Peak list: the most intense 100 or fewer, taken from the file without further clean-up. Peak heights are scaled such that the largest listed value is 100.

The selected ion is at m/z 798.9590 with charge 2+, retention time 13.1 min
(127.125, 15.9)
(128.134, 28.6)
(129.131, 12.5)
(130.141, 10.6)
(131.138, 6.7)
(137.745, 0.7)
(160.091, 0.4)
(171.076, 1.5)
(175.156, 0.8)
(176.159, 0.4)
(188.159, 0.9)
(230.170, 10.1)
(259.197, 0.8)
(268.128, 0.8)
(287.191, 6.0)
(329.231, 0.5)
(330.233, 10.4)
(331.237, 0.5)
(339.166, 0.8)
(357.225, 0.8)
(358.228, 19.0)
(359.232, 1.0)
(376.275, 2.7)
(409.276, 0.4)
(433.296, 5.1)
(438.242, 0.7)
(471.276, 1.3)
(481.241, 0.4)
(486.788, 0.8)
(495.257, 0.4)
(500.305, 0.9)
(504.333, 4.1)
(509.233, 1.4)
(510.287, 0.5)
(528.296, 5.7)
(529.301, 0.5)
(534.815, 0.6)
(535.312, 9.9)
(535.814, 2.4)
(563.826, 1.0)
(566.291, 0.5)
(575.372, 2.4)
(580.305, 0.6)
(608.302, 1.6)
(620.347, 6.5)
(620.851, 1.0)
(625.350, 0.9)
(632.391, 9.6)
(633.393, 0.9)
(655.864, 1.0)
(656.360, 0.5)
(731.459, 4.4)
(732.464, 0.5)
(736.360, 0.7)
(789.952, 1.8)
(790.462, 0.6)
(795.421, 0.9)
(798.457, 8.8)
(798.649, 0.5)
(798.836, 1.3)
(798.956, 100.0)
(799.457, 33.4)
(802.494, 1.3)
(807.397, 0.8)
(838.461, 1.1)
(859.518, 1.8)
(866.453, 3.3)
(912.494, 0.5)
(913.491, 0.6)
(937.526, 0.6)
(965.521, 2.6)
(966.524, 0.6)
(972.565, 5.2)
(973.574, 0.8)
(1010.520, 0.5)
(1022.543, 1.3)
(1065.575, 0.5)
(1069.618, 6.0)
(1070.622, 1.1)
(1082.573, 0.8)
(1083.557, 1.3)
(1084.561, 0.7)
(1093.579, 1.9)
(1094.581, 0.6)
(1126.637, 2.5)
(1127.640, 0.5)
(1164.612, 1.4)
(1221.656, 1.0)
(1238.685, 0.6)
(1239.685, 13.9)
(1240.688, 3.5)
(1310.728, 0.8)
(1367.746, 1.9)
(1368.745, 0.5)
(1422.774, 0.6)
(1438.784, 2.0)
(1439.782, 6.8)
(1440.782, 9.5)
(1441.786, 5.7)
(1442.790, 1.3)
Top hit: [+229.1629]-GAP[+15.9949]GPP[+15.9949]GAVGAAGK[+229.1629]
Match confidence: very likely
Modifications: a TMT 6/10/11-plex tag on the N-terminus, oxidation on P3, oxidation on P6 and a TMT 6/10/11-plex tag on K14; Molecular formula: C64[13C]8H119N17[15N]2O21; Taxon: Gallus gallus; Observed mass: 1595.903 Da
Peak labels:
  127.125 tag reporter
  128.134 tag reporter
  129.131 tag reporter
  130.141 tag reporter
  131.138 tag reporter
  171.076 int(P[+15.9949]G)
  230.170 intact tag
  259.197 a1
  268.128 int(P[+15.9949]GP)
  287.191 b1
  330.233 a2
  331.237 a2+i
  339.166 int(AP[+15.9949]GP)
  358.228 b2
  359.232 b2+i
  376.275 y1
  433.296 y2
  471.276 b3
  486.788 y9^2
  495.257 int(PP[+15.9949]GAVG)
  500.305 a4
  504.333 y3
  509.233 int(P[+15.9949]GPP[+15.9949]GA)
  510.287 b4-H2O
  528.296 b4
  529.301 b4+i
  535.312 y10^2
  535.814 y10^2+i
  563.826 y11^2
  575.372 y4
  620.347 y12^2
  620.851 y12^2+i
  625.350 b5
  632.391 y5
  633.393 y5+i
  655.864 y13^2
  656.360 y13^2+i
  731.459 y6
  732.464 y6+i
  789.952 parent-H2O^2
  795.421 b7
  798.956 parent^2
  799.457 parent^2+i
  802.494 y7
  838.461 a8
  859.518 y8
  866.453 b8
  937.526 a9
  965.521 b9
  966.524 b9+i
  972.565 y9
  973.574 y9+i
  1022.543 b10
  1069.618 y10
  1070.622 y10+i
  1093.579 b11
  1094.581 b11+i
  1126.637 y11
  1127.640 y11+i
  1164.612 b12
  1239.685 y12
  1240.688 y12+i
  1310.728 y13

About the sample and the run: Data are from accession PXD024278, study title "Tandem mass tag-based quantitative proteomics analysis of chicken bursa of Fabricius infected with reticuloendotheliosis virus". Sample: Gallus gallus. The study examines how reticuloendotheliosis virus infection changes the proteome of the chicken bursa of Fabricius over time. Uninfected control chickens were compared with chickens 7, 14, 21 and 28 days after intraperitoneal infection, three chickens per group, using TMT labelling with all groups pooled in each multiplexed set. The sample: strain: specific-pathogen-free chicken; material: bursa of Fabricius; fraction: 5. Digested with trypsin. Instrument used: Q Exactive Plus. Fragmentation used: HCD.